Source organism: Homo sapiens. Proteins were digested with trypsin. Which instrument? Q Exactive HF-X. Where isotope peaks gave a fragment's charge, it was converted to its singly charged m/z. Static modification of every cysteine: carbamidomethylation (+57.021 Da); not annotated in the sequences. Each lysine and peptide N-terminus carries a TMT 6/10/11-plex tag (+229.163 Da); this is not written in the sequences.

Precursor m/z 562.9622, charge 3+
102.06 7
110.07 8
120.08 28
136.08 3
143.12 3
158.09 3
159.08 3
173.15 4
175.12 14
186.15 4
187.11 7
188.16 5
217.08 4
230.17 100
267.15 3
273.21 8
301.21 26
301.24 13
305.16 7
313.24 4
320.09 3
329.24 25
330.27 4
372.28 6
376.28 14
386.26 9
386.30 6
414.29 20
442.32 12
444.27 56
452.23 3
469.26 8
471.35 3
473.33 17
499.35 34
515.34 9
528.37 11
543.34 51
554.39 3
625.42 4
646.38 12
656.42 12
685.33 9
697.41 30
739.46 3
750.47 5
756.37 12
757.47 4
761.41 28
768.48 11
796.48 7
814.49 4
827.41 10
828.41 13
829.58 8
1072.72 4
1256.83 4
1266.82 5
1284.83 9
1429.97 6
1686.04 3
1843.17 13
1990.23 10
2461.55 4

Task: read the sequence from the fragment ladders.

The precursor at m/z 562.9622, charge 3+, has a neutral mass of 1685.865 Da.

Series: y; read from: C-terminus; start: water plus a proton (19.018):
y1 175.12: +156.10 = R
y3 469.26: +294.14 = a mass that would fit F + F
y5 685.33: +216.07 = a gap, perhaps D + T, or E + S
y6 756.37: +71.04 = A
y7 827.41: +71.04 = A
Final y -> MH+: 859.46 = an unassigned stretch

Stepping through the b ions from the N-terminus, beginning from a proton (1.007):
b1 329.24: +328.23 = V with the terminal +229.16
b2 442.32: +113.08 = L/I
b3 499.35: +57.03 = G
b4 646.38: +147.03 = M(+15.99)
b5 761.41: +115.03 = D

Given the precursor mass, the b ion at 761.41 and the y ion at 827.41 break bonds that are 99.06 apart: V

These singly charged ions give only part of the sequence: VLGM[Oxidation]DVAA[gap 216.07][gap 294.14]R. Leu and Ile weigh the same, so both are written L.

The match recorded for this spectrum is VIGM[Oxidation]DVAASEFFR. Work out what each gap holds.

216.07: SE, 216.075 by calculation
294.14: FF, 294.137 by calculation
The whole peptide comes to 1685.865 Da, against 1685.865 measured.

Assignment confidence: 0.99
Identified fragments: cleaved tag (230.17) | b3 (499.35) | b5-CH4SO (697.41) | b5 (761.41) | imm F (120.08) | b1 (329.24) | y1 (175.12) | a1 (301.24) | b4 (646.38) | y6 (756.37) | b2 (442.32) | y7 (827.41) | y5 (685.33) | y3 (469.26) | y2-NH3 (305.16) | imm E (102.06) | b6-CH4SO (796.48) | a3 (471.35) | internal GM[Oxidation]D (320.09) | y1-NH3 (158.09) | y3-NH3 (452.23)